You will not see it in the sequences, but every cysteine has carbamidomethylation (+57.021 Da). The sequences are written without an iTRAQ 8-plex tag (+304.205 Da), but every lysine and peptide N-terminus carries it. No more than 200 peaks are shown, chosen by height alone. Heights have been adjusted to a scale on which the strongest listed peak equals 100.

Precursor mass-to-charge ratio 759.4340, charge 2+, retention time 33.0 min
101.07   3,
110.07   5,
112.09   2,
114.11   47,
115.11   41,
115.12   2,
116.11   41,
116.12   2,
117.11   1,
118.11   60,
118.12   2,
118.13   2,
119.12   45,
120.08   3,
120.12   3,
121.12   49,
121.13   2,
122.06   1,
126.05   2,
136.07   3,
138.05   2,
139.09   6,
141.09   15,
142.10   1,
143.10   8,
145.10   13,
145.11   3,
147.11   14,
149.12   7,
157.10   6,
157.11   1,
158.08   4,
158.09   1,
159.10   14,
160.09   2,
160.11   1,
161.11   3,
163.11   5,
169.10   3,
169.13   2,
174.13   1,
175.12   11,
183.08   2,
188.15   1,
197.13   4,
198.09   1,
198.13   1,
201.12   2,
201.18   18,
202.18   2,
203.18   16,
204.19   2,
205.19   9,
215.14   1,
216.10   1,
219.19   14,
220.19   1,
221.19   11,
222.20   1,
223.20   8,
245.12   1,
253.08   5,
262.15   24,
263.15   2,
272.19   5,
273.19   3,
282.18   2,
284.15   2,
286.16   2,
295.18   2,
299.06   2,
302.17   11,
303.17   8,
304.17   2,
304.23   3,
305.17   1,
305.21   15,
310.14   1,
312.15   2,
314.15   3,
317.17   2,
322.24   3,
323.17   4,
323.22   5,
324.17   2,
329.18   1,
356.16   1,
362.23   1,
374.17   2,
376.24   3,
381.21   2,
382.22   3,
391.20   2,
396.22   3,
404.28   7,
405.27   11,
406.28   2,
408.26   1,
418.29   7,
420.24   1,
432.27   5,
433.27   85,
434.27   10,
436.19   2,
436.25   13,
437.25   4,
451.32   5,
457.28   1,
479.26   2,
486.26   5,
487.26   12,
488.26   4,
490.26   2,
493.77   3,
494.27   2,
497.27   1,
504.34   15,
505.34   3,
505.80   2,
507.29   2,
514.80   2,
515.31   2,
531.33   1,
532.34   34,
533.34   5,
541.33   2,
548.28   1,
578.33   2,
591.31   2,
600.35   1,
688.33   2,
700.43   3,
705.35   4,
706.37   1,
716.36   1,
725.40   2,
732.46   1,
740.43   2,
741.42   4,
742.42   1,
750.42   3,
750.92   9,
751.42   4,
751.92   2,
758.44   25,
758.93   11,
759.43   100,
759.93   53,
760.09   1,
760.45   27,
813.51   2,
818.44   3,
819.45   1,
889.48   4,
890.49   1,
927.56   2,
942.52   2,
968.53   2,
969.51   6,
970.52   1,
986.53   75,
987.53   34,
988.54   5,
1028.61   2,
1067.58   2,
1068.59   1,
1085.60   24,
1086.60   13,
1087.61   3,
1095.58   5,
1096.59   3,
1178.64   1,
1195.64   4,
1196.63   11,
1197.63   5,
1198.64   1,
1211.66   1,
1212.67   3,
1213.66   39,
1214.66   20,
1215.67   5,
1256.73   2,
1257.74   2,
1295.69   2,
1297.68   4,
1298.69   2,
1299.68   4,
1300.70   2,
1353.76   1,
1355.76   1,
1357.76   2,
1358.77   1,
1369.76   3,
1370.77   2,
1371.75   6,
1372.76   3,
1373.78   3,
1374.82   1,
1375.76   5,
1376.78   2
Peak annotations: imm(Q) 101.07; imm(R-NH3) 112.09; tag reporter 114.11; tag reporter 115.11; tag reporter 115.12; tag reporter 116.11; tag reporter 116.12; tag reporter 117.11; tag reporter 118.11; tag reporter 118.12; tag reporter 119.12; tag reporter 120.12; tag reporter 121.12; y1-H2O 157.11; y1-NH3 158.09; int. PA 169.10; int. VP-CO 169.13; y1 175.12; int. VP 197.13; int. NT-H2O 198.09; int. VP isotope 198.13; int. TV 201.12; int. NT 216.10; y2-NH3 245.12; y2 262.15; y2 isotope 263.15; int. PAL 282.18; y3-NH3 374.17; y3 391.20; int. PALN 396.22; a1 405.27; a1 isotope 406.28; b1 433.27; b1 isotope 434.27; y4 490.26; y9(2+) 493.77; y9(2+) isotope 494.27; int. PALNT 497.27; a2 504.34; a2 isotope 505.34; b2 532.34; b2 isotope 533.34; y5 591.31; y6-NH3 688.33; b4 700.43; y6 705.35; prec-NH3(2+) 750.92; prec-NH3(2+) isotope 751.42; prec-NH3(2+) 2nd isotope 751.92; prec(2+) 759.43; prec(2+) isotope 759.93; b5 813.51; y7 818.44; y7 isotope 819.45; y8 889.48; y8 isotope 890.49; b6 927.56; y9-H2O 968.53; y9-NH3 969.51; y9-NH3 isotope 970.52; y9 986.53; y9 isotope 987.53; y9 2nd isotope 988.54; b7 1028.61; y10-H2O 1067.58; y10-H2O isotope 1068.59; y10 1085.60; y10 isotope 1086.60; y10 2nd isotope 1087.61; b9 1256.73; b9 isotope 1257.74
Shortlist:
* QVPALNTVESR | almost certain
Calculated mass: 1516.8516 Da
Explained intensity: 59%
Taxon: Penaeus vannamei
Termini: one end was not made by the enzyme

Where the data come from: Organism(s): Penaeus vannamei. Experimental condition: material: hepatopancreas; treatment: white spot syndrome virus infection; time: 12 h post infection. Protease for the digest: trypsin. These spectra were measured on Q Exactive HF.